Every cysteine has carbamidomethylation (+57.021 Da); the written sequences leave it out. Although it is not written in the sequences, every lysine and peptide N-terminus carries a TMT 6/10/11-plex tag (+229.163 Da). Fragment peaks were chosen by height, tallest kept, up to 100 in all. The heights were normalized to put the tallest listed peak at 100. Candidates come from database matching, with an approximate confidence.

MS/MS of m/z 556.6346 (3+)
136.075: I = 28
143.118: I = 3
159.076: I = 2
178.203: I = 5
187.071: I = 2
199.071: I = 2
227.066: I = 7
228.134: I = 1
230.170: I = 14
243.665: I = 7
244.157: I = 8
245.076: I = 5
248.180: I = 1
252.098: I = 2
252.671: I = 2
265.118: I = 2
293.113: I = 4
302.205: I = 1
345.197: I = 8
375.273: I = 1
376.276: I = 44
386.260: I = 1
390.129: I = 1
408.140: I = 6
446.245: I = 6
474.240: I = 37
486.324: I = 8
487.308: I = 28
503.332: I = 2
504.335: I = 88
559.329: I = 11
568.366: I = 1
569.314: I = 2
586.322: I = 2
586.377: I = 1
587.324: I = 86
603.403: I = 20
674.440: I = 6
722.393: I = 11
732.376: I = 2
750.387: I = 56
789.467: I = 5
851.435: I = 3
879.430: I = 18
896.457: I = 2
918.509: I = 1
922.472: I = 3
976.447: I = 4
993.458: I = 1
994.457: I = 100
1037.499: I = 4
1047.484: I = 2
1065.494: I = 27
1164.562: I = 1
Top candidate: DELYEDAVQK (prob. 0.99)
Modifications: only the fixed ones; Elemental formula: C68[13C]8H120N14[15N]2O25; Precursor mass error: +0.0 ppm; Bond coverage: 9 of 9; From protein: Peroxisomal acyl-coenzyme A oxidase 2 (Acox2, Q9QXD1); Taxon: Mus musculus
Fragment annotation:
mz,ion
136.075,immonium Y
159.076,DA-CO internal
187.071,DA internal
227.066,ED-H2O internal
228.134,VQ internal
230.170,cleaved tag
244.157,y2-NH3++
245.076,ED internal
252.671,y2++
265.118,YE-CO internal
293.113,YE internal
302.205,y3++
345.197,b1
376.276,y1
390.129,YED-H2O internal
408.140,YED internal
446.245,a2
474.240,b2
486.324,y2-H2O
487.308,y2-NH3
504.335,y2
559.329,a3
569.314,b3-H2O
586.377,y3-NH3
587.324,b3
603.403,y3
674.440,y4
722.393,a4
732.376,b4-H2O
750.387,b4
789.467,y5
851.435,a5
879.430,b5
918.509,y6
976.447,b6-H2O
994.457,b6
1037.499,a7
1047.484,b7-H2O
1065.494,b7
1164.562,b8

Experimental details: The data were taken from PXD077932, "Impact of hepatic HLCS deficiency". Taxon: Mus musculus. Sample conditions: run type: fraction series; material: liver; genotype: Hlcs floxed; time: 24 h fasted; tmt mix: eGFP-injected control and iCre-injected Hlcs liver knockout; fraction: 23. Cleaved with trypsin. Mass spectrometer Orbitrap Fusion Lumos, fragmentation HCD.